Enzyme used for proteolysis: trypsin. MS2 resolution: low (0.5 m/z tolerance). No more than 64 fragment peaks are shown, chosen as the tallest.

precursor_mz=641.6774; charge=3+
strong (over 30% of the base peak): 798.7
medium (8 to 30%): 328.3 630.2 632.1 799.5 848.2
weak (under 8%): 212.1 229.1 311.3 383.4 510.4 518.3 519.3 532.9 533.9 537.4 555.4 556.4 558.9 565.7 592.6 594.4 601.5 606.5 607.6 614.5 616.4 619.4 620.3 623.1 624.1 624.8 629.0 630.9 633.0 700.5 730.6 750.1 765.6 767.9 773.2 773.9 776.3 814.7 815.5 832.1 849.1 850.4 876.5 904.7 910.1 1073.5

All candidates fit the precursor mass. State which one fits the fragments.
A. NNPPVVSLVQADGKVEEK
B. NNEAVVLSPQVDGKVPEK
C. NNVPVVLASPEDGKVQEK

Which one? C, NNVPVVLASPEDGKVQEK. Matched b and y ions stand at 5 for A, 5 for B and 11 for C.

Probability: 0.99
What each peak is:
  700.5 y13^2
  750.1 y14^2 +V
  798.7 y15^2 +P
  532.9 y15^3
  848.2 y16^2 +V
  229.1 b2 +NN
  328.3 b3 +V
  623.1 b6 +PVV